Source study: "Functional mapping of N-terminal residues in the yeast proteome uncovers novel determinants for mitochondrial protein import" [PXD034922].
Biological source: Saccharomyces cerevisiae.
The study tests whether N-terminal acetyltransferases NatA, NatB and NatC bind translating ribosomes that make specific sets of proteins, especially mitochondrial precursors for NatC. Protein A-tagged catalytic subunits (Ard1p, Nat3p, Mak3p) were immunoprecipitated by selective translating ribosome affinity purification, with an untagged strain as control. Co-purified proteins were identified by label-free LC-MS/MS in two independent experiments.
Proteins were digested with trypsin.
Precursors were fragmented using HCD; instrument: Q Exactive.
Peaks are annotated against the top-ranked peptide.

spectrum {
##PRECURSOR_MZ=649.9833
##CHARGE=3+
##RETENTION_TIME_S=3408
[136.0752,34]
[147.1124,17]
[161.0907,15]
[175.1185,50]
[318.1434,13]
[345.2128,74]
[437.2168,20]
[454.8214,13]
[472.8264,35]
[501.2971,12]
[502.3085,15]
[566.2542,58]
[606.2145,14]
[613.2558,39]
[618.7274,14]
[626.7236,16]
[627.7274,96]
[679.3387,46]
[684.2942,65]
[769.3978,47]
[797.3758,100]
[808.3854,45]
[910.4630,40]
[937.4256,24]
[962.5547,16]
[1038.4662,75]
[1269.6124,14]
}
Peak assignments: 175.1185 (y(1)+ +R); 437.2168 (y(3)+ +FD); 566.2542 (y(4)+ +E); 679.3387 (y(5)+ +L); 808.3854 (y(6)+ +E); 937.4256 (y(7)+ +E); 1038.4662 (y(8)+ +T); 613.2558 (b(5)+); 684.2942 (b(6)+ +A); 797.3758 (b(7)+ +L); 910.4630 (b(8)+ +L)
Possible peptides:
  DRPEDALLTEELEFDR [high]
Molecular formula: C83H130N22O32
Calculated mass: 1946.9222 Da
Cleavages seen: 10 of 15
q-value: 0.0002
From protein: U3 small nucleolar RNA-associated protein MPP10 (MPP10, P47083)
Location: 334-349
Observed mass: 1946.928 Da
Order not fixed by the main ion series: D1-D5, F14-D15